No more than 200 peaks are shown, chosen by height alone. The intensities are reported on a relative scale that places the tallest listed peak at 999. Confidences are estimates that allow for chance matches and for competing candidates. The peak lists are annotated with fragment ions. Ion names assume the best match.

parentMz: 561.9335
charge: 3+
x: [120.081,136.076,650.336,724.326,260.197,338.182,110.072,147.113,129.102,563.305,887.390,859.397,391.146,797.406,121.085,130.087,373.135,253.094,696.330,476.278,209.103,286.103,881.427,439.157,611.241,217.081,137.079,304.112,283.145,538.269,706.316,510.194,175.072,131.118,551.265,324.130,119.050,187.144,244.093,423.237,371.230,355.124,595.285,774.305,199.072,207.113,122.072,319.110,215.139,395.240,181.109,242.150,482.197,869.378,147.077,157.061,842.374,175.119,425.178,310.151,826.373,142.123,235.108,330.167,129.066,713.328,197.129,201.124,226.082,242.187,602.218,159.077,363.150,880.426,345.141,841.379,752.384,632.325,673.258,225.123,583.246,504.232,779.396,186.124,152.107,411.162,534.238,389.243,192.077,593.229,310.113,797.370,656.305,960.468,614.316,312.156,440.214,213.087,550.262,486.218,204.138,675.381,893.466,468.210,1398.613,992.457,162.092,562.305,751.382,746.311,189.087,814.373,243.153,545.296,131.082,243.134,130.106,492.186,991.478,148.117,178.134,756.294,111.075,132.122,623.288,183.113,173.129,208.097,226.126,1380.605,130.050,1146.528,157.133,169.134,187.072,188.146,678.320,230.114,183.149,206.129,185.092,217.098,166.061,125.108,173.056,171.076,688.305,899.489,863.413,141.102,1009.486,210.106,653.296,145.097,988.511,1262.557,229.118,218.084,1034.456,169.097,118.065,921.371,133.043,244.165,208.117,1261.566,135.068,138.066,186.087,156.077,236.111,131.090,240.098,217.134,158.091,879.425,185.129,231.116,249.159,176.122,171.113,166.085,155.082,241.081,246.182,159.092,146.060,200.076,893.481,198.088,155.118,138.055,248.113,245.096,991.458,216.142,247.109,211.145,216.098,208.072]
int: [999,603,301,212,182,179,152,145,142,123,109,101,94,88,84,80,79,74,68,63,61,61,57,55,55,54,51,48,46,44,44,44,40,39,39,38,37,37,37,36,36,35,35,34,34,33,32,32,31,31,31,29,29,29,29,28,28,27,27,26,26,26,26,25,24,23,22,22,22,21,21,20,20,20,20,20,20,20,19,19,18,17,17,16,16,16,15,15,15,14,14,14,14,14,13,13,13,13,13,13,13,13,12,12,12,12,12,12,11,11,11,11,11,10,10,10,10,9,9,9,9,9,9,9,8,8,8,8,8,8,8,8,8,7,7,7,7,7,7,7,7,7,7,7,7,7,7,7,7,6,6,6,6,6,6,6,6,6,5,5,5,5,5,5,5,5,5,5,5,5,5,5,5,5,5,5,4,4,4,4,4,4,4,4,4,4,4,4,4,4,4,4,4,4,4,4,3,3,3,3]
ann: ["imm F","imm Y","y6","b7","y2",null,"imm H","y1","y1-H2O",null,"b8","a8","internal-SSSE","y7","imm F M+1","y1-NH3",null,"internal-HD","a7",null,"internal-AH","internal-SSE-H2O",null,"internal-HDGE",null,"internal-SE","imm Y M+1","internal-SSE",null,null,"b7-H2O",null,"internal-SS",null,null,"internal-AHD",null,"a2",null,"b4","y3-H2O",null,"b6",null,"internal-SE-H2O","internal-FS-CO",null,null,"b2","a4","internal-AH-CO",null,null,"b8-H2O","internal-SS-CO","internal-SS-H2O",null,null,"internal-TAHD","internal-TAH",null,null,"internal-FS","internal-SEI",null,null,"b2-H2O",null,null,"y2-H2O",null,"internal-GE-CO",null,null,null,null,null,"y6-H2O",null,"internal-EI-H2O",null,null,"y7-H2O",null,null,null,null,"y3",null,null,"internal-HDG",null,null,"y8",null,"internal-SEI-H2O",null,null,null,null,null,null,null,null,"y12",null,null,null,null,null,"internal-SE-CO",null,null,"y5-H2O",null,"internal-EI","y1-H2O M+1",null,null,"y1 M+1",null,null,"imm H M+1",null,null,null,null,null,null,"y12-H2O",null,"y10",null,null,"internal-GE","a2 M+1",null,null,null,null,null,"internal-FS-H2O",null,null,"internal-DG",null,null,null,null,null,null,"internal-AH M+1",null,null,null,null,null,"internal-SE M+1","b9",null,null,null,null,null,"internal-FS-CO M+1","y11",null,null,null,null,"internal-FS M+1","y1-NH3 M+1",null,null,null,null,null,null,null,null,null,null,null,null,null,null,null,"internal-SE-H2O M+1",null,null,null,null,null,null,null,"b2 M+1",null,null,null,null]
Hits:
1. LTAHDGEYFSSSEIK | 99%
PTMs: none | Molecular formula: C74H110N18O27 | Intensity explained: 69% | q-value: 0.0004 | Precursor neutral mass: 1682.779 Da

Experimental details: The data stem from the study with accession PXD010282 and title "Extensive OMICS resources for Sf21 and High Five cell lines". Species listed for the study: Spodoptera frugiperda and Trichoplusia ni. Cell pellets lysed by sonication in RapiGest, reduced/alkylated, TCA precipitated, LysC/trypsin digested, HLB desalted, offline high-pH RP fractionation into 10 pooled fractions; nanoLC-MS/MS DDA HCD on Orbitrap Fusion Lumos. Digest: trypsin. The peak lists were processed by MaxQuant, which moves fragments of known charge to their 1+ m/z.